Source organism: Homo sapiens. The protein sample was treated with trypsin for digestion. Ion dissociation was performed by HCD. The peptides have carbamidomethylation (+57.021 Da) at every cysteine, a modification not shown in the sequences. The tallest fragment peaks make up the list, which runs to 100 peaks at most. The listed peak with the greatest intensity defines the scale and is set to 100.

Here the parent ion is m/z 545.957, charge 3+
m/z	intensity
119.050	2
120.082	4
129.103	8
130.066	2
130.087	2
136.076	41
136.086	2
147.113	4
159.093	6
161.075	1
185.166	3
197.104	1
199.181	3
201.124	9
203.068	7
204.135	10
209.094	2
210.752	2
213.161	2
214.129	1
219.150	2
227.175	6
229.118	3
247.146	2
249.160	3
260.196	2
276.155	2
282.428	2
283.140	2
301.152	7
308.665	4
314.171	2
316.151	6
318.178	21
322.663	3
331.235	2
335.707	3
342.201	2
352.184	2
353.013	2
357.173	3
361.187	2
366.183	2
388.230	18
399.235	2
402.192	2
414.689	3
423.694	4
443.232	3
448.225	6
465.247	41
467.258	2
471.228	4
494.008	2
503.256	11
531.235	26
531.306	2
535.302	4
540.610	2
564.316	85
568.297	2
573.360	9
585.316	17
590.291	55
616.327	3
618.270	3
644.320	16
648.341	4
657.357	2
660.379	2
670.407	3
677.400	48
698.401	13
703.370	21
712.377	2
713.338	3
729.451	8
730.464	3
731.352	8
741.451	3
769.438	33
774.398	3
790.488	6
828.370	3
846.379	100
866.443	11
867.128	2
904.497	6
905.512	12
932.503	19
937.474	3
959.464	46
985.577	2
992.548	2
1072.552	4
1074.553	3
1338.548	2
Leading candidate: GRGMELSDLIVFNGK [high, 99%]
PTMs: none; Elemental formula: C71H118N20O22S; Measured neutral mass: 1634.849 Da
Ions assigned: 147.11 y1, 204.14 y2, 318.18 y3, 465.25 y4, 564.32 y5, 677.40 y6, 790.49 y7, 905.51 y8, 992.55 y9, 214.13 b2, 402.19 b4, 531.24 b5, 644.32 b6, 322.66 b6²⁺, 731.35 b7, 366.18 b7²⁺, 846.38 b8, 423.69 b8²⁺, 959.46 b9, 1072.55 b10, 129.10 y1-H2O, 130.09 y1-NH3, 301.15 y3-NH3, 448.23 y4-NH3, 660.38 y6-NH3, 197.10 b2-NH3, 713.34 b7-H2O, 357.17 b7-H2O²⁺, 828.37 b8-H2O, 414.69 b8-H2O²⁺, 471.23 b9-H2O²⁺, 616.33 a6, 185.17 IV-CO internal, 199.18 LI-CO internal, 201.12 LS internal, 203.07 SD internal, 213.16 IV internal, 219.15 VF-CO internal, 227.18 LI internal, 229.12 DL internal, 247.15 VF internal, 316.15 LSD internal, 342.20 DLI internal, 361.19 VFN internal, 120.08 imm F